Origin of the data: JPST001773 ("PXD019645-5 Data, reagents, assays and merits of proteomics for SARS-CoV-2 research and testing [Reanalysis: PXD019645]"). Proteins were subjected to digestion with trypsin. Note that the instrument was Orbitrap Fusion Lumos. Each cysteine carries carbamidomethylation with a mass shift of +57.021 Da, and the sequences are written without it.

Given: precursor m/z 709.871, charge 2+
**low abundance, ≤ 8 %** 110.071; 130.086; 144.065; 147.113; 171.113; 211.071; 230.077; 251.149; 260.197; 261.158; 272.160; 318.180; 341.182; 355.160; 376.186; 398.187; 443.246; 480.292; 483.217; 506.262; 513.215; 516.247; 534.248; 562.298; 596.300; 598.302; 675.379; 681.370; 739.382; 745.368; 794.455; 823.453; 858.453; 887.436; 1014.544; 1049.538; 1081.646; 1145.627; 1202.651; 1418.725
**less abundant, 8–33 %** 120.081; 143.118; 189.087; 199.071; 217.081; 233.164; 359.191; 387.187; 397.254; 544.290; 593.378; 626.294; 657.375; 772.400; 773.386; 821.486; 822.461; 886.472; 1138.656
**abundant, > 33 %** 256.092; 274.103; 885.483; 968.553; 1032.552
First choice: DTGIFLDLM[Oxidation]HLK
ID confidence: 0.99
Next best: nothing close
Molecular formula: C64H103N15O19S | Monoisotopic mass: 1417.7275 Da | Share of listed intensity explained: 82% | Bond coverage: 10 of 11 | Order not shown by the fragments: D1-T2
Labelled peaks: 147.113 = y1, 260.197 = y2, 397.254 = y3, 544.290 = y4, 657.375 = y5, 772.400 = y6, 885.483 = y7, 443.246 = y7++, 1032.552 = y8, 1145.627 = y9, 1202.651 = y10, 217.081 = b2, 274.103 = b3, 387.187 = b4, 130.086 = y1-NH3, 480.292 = y4-CH4SO, 593.378 = y5-CH4SO, 821.486 = y7-CH4SO, 968.553 = y8-CH4SO, 1014.544 = y8-H2O, 1138.656 = y10-CH4SO, 199.071 = b2-H2O, 256.092 = b3-H2O, 516.247 = b5-H2O, 189.087 = a2, 359.191 = a4, 1418.725 = parent, 143.118 = int GI-CO, 171.113 = int GI, 233.164 = int IF-CO, 251.149 = int HL, 261.158 = int IF, 272.160 = int TGI, 318.180 = int GIF, 376.186 = int FLD, 398.187 = int LM[Oxidation]H, 110.071 = immonium H, 120.081 = immonium F